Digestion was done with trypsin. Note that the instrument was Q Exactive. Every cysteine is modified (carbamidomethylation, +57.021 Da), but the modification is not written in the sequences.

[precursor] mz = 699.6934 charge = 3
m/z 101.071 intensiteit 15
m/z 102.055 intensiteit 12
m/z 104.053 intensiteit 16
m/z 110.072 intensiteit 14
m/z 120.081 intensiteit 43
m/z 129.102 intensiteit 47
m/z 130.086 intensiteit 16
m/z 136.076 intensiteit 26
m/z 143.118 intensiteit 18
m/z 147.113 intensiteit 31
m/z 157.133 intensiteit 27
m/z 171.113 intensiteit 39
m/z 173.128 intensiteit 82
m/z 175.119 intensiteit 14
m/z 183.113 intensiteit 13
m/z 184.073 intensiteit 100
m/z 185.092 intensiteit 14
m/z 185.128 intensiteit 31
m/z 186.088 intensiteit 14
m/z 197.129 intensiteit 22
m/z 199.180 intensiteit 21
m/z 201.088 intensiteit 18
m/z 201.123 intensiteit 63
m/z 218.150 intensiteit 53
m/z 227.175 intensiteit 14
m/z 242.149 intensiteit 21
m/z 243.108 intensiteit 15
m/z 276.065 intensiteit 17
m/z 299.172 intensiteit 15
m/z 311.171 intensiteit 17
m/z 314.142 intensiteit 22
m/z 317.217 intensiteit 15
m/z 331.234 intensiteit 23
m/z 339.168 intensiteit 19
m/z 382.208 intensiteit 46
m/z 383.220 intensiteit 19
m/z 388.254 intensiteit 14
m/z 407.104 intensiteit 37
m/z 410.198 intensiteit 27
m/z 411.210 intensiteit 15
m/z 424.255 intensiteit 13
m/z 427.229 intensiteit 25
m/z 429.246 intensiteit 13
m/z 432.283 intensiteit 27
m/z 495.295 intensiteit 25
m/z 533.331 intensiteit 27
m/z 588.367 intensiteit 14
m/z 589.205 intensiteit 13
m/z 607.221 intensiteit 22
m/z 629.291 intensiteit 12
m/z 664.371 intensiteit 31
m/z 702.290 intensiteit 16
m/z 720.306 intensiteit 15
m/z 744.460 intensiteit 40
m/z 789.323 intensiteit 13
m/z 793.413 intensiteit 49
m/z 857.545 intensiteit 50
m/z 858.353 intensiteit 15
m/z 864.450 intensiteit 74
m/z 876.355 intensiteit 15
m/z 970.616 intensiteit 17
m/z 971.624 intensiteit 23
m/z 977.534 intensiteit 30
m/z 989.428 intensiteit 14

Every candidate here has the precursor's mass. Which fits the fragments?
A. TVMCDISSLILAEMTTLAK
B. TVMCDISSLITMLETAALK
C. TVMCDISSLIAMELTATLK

A

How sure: confident
Annotation: {"173.128": "a2+", "864.450": "y8+", "201.123": "b2+", "218.150": "y2+", "793.413": "y7+", "129.102": "y1-H2O+", "407.104": "internal MCD", "147.113": "y1+", "664.371": "y6+", "977.534": "y9+", "432.283": "y4+", "533.331": "y5+", "331.234": "y3+", "607.221": "b5+", "130.086": "y1-NH3+", "104.053": "immonium M", "702.290": "b6-H2O+", "876.355": "b8-H2O+", "720.306": "b6+", "789.323": "b7-H2O+", "183.113": "b2-H2O+", "102.055": "immonium E"}